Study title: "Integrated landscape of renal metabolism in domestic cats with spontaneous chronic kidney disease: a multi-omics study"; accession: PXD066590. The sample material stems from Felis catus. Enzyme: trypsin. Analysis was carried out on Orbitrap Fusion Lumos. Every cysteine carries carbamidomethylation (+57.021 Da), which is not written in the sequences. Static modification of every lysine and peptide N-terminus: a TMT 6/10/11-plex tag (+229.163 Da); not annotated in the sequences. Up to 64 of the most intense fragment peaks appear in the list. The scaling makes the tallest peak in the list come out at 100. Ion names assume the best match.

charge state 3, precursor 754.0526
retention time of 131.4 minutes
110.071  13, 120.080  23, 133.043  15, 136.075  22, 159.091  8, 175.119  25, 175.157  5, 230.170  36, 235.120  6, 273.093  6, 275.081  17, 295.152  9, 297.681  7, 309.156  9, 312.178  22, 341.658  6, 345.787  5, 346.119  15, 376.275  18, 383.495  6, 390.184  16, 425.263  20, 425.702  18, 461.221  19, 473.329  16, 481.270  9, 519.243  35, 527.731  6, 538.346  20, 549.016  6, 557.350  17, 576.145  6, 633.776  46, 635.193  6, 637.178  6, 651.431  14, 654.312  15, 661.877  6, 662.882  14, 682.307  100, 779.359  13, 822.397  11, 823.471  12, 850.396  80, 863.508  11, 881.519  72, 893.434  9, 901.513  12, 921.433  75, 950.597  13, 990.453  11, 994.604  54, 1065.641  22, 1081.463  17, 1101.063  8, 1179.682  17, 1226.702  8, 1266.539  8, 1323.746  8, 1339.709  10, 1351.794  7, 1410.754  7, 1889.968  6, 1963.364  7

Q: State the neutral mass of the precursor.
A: Taking the proton mass 1.00728 off the m/z and then multiplying by 3 gives 2259.136 Da.

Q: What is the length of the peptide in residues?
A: Residue count: 17.

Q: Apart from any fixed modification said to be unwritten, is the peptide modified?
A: None to report.

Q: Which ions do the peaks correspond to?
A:
175.119,y1+
312.178,y2+
425.263,y3+
538.346,y4+
651.431,y5+
881.519,y7+
994.604,y8+
1065.641,y9+
1179.682,y10+
1339.709,y11+
1410.754,y12+
519.243,b2+
682.307,b3+
779.359,b4+
850.396,b5+
921.433,b6+
1081.463,b7+
1266.539,b9+
295.152,y2-NH3+
863.508,y7-H2O+
654.312,a3+
822.397,a5+
893.434,a6+
275.081,internal CN
346.119,internal ACN
110.071,imm H
133.043,imm C(cam)
136.075,imm Y
230.170,intact tag

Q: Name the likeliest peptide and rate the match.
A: {"CEYPAACNALETLLIHR": 0.99}

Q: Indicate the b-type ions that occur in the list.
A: b2, b3, b4, b5, b6, b7 and b9.

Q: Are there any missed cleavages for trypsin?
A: It has none.

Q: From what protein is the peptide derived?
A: Delta-1-pyrroline-5-carboxylate synthase (ALDH18A1, A0ABI7WVH9), residues 608 to 624.